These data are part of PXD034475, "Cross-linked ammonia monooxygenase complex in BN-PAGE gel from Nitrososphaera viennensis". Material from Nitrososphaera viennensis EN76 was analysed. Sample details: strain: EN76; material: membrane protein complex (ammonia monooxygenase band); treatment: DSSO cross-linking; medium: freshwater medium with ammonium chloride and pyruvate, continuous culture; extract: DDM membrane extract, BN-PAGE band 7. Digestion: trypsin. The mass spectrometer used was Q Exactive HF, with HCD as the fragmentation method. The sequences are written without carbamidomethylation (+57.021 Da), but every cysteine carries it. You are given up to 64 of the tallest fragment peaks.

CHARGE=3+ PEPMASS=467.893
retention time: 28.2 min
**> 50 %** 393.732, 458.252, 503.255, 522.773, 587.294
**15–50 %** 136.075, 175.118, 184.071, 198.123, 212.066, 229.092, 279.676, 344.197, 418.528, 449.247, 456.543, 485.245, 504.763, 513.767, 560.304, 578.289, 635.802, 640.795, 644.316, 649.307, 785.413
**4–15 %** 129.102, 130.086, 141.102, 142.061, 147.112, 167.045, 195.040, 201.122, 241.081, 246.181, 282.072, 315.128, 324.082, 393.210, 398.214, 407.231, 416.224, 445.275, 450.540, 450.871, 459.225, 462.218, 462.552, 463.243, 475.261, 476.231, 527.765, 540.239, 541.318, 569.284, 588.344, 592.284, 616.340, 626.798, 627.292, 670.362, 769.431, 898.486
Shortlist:
1) NNEEEVENLRR [0.99]
Modified residues: none; Formula: C55H92N20O23; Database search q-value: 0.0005; Source protein: Putative phosphate transport regulator (NVIE_0472, A0A060HGD1); Location: 56-66; Measured neutral mass: 1400.657 Da
Assigned peaks: 522.773 y8^2 | 458.252 y7^2 | 587.294 y9^2 | 393.732 y6^2 | 513.767 y8-H2O^2 | 644.316 y10^2 | 449.247 y7-H2O^2 | 344.197 y5^2 | 578.289 y9-H2O^2 | 175.118 y1 | 635.802 y10-NH3^2 | 212.066 b2-NH3 | 279.676 y4^2 | 229.092 b2 | 670.362 y5-NH3 | 541.318 y4-NH3 | 769.431 y6-NH3 | 462.552 precursor-NH3^3 M+1 | 462.218 precursor-NH3^3